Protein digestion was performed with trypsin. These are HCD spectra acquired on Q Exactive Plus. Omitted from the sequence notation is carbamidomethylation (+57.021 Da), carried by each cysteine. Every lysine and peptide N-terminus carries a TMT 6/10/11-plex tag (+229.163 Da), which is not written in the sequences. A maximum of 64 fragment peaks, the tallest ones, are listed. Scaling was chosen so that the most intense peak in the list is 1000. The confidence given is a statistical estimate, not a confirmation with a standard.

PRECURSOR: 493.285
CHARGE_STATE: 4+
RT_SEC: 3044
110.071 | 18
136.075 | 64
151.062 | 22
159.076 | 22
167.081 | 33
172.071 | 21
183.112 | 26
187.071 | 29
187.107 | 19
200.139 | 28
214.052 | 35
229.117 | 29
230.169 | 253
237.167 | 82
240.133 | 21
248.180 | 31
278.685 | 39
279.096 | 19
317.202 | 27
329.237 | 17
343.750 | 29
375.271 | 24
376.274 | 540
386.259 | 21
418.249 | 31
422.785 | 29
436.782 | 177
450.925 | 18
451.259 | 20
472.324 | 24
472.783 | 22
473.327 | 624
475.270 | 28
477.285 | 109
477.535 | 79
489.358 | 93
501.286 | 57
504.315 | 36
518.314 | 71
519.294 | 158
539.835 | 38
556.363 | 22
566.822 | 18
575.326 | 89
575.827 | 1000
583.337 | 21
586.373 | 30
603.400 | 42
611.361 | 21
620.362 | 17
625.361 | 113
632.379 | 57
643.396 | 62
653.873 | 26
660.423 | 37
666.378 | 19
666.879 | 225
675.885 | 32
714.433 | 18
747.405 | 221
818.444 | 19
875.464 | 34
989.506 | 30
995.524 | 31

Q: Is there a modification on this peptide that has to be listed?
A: Yes, modified as follows: oxidation on M9.

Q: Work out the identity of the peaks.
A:
376.27	y1
473.33	y2
237.17	y2^2
620.36	y3
329.24	b1
343.75	b2^2
436.78	b4^2
518.31	b5^2
575.83	b6^2
625.36	b7^2
675.89	b8^2
556.36	y3-CH4SO
566.82	b6-H2O^2
666.88	b8-H2O^2
477.29	prec-CH4SO^4
159.08	GE-CO internal
187.07	GE internal
279.10	YD internal
136.08	imm(Y)
230.17	cleaved tag
477.54	prec-CH4SO^4 M+1

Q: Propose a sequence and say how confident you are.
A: VKGEYDVTM[Oxidation]PK
How sure: 0.99

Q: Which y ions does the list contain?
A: y1, y2 and y3.